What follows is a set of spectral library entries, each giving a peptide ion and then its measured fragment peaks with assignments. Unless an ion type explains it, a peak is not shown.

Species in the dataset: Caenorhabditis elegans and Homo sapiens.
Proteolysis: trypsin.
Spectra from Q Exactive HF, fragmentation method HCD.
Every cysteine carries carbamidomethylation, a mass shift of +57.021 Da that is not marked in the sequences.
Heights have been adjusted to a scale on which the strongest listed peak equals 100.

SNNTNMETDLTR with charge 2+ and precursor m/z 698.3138
102.055 12 immonium E
174.087 11 a2+
175.119 62 y1+
184.072 10 b2-H2O+
185.056 25 b2-NH3+
188.103 15 int NT-CO
198.087 11 int NT-H2O
202.082 100 b2+
216.098 40 int NT
229.093 9 int NN
259.140 11 y2-NH3+
276.167 32 y2+
299.098 27 b3-NH3+
316.124 19 b3+
330.142 9 int NNT
389.251 62 y3+
399.162 10 b4-H2O+
400.144 14 b4-NH3+
417.172 14 b4+
504.278 26 y4+
605.326 81 y5+
716.362 20 y6-H2O+
734.369 97 y6+
865.410 82 y7+
962.430 18 y8-NH3+
979.453 89 y8+
1080.501 56 y9+
1177.515 13 y10-NH3+
1194.535 28 y10+
Confidence in the match: confident

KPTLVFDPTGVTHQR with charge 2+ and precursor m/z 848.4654
120.081 10 immonium F
175.119 15 y1+
181.097 6 int PT-H2O
197.129 5 int TL-H2O
199.108 10 int PT
201.124 6 int VT
209.128 7 b2-NH3+
215.139 17 int TL
226.155 27 b2+
294.181 11 int PTL-H2O
312.192 17 int PTL
411.262 11 int PTLV
440.293 8 b4+
511.364 5 a5+
539.356 13 b5+
686.422 5 b6+
697.372 5 y6+
784.413 9 y14++
801.454 18 b7+
839.449 9 precursor-H2O++
839.952 10 precursor-NH3++
878.454 6 y8-NH3+
895.475 100 y8+
1010.501 14 y9+
1157.571 38 y10+
1256.640 17 y11+
1369.728 8 y12+
1470.763 10 y13+
1567.819 8 y14+
Confidence in the match: confident

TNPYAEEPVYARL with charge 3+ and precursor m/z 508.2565
136.076 84 immonium Y
216.098 35 b2+
288.201 12 y2+
332.160 27 int PYA
359.241 19 y3+
359.717 17 y6++
461.204 17 int PYAE
522.304 100 y4+
590.247 21 int PYAEE
621.377 34 y5+
718.427 46 y6+
Confidence in the match: confident